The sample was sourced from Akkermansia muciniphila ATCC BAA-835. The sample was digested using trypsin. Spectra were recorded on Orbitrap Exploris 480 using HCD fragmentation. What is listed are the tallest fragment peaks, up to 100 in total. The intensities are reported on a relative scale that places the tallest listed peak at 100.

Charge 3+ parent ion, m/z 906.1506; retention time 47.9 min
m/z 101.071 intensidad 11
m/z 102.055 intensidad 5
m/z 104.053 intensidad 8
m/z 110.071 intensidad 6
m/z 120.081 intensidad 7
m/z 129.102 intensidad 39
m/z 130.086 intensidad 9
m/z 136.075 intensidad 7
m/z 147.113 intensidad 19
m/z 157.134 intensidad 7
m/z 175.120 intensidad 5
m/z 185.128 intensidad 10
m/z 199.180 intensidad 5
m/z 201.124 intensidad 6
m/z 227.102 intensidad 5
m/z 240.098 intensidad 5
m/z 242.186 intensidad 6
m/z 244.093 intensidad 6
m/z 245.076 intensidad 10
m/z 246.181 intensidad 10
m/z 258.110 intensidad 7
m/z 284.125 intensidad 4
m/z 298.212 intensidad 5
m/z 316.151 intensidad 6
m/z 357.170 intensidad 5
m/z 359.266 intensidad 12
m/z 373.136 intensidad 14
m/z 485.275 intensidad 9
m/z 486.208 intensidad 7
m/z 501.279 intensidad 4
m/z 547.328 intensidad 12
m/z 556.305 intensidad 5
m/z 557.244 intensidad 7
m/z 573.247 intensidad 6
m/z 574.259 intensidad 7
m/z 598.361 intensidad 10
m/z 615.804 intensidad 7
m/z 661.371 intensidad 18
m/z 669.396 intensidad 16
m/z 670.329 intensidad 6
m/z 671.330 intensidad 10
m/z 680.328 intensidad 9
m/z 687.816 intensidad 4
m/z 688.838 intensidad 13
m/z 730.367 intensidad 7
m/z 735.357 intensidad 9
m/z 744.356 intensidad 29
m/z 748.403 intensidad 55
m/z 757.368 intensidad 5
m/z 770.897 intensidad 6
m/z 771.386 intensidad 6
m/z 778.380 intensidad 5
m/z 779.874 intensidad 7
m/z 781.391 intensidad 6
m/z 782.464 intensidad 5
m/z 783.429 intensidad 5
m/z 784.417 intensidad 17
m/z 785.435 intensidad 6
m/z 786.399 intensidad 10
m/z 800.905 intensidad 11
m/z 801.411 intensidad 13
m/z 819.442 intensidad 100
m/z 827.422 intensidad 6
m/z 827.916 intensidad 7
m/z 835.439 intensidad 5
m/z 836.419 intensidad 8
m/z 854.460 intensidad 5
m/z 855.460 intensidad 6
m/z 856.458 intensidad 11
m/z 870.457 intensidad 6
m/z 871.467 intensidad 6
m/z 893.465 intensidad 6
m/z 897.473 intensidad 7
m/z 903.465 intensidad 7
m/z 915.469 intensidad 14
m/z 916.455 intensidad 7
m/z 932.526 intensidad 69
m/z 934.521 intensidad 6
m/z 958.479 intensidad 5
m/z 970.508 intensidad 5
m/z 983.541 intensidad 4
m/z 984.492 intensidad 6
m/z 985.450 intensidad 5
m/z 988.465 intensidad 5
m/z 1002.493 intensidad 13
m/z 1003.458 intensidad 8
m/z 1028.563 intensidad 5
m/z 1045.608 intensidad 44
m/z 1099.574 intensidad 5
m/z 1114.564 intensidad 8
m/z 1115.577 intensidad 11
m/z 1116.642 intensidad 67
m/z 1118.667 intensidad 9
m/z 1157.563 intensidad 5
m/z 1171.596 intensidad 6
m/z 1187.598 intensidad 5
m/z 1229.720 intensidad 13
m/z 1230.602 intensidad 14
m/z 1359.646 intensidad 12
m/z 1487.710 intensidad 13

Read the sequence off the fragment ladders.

Precursor m/z = 906.1506, charge = 3+, neutral mass = 2715.430 Da.

y series read C-terminus first; origin at water plus a proton (19.018):
y1 147.113: +128.095 = K
y2 246.181: +99.068 = V
y3 359.266: +113.085 = L/I
y5 547.328: +188.062 = possibly G + M, or S + T (order not shown)
y6 661.371: +114.043 = N
y7 748.403: +87.032 = S
y8 819.442: +71.039 = A
y9 932.526: +113.084 = L/I
y10 1045.608: +113.082 = L/I
y11 1116.642: +71.034 = A
y12 1229.720: +113.078 = L/I
Step from the final y ion to the whole peptide (MH+): 1486.72 = a gap, left open

From a start of one proton (1.007), the b ions read from the N-terminal end:
b2 242.186: +241.179 = possibly K + L/I (order not shown)
b4 485.275: +243.089 = possibly D + Q, or E + N, or G + W (order not shown)
b5 598.361: +113.086 = L/I
b6 669.396: +71.035 = A
b7 784.417: +115.021 = D
b8 915.469: +131.052 = M
b9 1002.493: +87.024 = S
b10 1115.577: +113.084 = L/I
b11 1230.602: +115.025 = D
b12 1359.646: +129.044 = E
b13 1487.710: +128.064 = Q

Sequence with mass gaps: <241.179><243.089>LADMSLDEQLALLASN<188.062>LVK. I and L are not distinguished.

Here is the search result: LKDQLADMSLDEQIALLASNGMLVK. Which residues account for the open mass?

- LK: calculated 241.179, observed 241.179
- DQ: calculated 243.086, observed 243.089
- GM: calculated 188.062, observed 188.062
Total: 2715.419 Da calculated, 2715.430 Da from the precursor.

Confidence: confident, 99%
Peak identities:
mz,ion
101.071,imm Q
102.055,imm E
104.053,imm M
129.102,y1-H2O
130.086,y1-NH3
147.113,y1
157.134,internal LA-CO
185.128,internal LA
201.124,internal SL
240.098,internal EQ-H2O
242.186,b2
244.093,internal DQ
245.076,internal DE
246.181,y2
258.110,internal EQ
298.212,internal IAL
316.151,internal SLD
359.266,y3
373.136,internal DEQ
485.275,b4
547.328,y5
598.361,b5
615.804,b11²⁺
661.371,y6
669.396,b6
671.330,b12-H2O²⁺
680.328,b12²⁺
735.357,b13-H2O²⁺
744.356,b13²⁺
748.403,y7
784.417,b7
800.905,b14²⁺
801.411,b14²⁺ isotope
819.442,y8
827.422,b15-H2O²⁺
836.419,b15²⁺
915.469,b8
932.526,y9
984.492,b9-H2O
1002.493,b9
1045.608,y10
1115.577,b10
1116.642,y11
1171.596,y22-H2O²⁺
1229.720,y12
1230.602,b11
1359.646,b12
1487.710,b13